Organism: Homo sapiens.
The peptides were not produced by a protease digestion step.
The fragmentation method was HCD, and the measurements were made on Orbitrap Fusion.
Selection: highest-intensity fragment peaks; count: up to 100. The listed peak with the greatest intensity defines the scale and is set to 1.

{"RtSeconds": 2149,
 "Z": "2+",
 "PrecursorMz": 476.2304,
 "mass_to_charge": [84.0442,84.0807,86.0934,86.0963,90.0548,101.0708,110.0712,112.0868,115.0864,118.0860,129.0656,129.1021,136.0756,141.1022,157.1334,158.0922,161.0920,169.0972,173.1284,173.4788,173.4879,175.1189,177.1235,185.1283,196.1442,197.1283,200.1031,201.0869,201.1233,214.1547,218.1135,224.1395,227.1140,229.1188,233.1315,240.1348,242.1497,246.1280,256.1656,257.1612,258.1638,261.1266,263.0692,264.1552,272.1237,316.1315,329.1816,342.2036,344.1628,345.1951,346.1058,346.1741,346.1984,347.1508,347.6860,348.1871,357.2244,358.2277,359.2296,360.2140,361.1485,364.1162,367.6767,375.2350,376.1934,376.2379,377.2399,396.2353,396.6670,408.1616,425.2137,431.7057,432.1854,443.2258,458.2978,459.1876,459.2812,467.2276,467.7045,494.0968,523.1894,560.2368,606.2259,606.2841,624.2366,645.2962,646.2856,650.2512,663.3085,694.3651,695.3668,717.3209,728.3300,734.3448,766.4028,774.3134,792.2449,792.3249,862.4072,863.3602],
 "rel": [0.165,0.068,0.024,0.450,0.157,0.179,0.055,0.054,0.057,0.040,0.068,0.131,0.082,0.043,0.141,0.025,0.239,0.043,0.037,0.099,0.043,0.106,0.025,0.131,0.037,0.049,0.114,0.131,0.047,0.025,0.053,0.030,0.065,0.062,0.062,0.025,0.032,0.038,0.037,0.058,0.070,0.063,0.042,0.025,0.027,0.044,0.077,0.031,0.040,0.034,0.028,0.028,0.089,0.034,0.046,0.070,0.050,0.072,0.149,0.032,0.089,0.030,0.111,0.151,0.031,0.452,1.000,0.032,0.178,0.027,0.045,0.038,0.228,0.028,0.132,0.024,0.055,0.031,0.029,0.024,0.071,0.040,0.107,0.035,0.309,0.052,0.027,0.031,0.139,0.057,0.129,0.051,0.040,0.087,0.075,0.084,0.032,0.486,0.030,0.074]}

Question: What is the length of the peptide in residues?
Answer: Peptide length = 9 residues.

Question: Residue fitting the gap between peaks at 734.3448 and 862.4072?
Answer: Gap: 128.0624 | Match: glutamine (Q) | Residue mass: 128.0586

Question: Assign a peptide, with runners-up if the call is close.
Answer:
  QLNSYGAQA, 0.99

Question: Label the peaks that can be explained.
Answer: 84.0442 imm(Q-NH3), 86.0963 imm(L/I), 90.0548 y1, 101.0708 a1, 136.0756 imm(Y), 200.1031 y2-H2O, 201.0869 y2-NH3, 214.1547 a2, 218.1135 y2, 224.1395 b2-H2O, 242.1497 b2, 272.1237 y3-NH3, 346.1741 y4, 425.2137 b4-H2O, 443.2258 b4, 467.2276 precursor-H2O++, 606.2841 b5, 645.2962 b6-H2O, 646.2856 b6-NH3, 663.3085 b6, 717.3209 b7-NH3, 734.3448 b7, 862.4072 b8